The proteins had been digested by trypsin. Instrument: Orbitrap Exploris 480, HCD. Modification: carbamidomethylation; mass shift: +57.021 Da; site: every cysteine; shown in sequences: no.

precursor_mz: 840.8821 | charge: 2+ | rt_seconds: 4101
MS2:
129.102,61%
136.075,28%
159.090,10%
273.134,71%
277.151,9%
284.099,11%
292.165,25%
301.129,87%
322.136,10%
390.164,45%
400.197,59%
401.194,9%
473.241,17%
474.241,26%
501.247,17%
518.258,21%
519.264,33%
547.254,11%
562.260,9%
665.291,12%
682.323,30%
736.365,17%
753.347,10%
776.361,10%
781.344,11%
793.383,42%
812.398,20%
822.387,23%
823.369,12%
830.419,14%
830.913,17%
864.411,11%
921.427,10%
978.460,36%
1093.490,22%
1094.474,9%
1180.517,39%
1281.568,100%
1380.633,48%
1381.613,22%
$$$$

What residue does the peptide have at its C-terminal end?
Lysine, K.

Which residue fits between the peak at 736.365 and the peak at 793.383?
A difference of 57.018 is observed; it matches glycine (G), residue mass 57.021.

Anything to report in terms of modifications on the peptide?
No, none.

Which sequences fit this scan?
{"NWVTSDGGAGPSGSGGFK": 0.99}

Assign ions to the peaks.
y1-18 = 129.102; immonium W = 159.090; a2 = 273.134; y2-17 = 277.151; b2-17 = 284.099; b2 = 301.129; b3 = 400.197; b4 = 501.247; y13(2+) = 547.254; y8 = 736.365; y9-17 = 776.361; y9 = 793.383; y10 = 864.411; y11 = 921.427; y12 = 978.460; y13 = 1093.490; y14 = 1180.517; y15 = 1281.568; y16 = 1380.633

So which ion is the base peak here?
That's y15 at m/z 1281.568, in other words the last 15 residues (TSDGGAGPSGSGGFK), charge 1+.

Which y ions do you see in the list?
y8, y9, y10, y11, y12, y13, y14, y15 and y16.

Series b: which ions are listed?
b2, b3 and b4.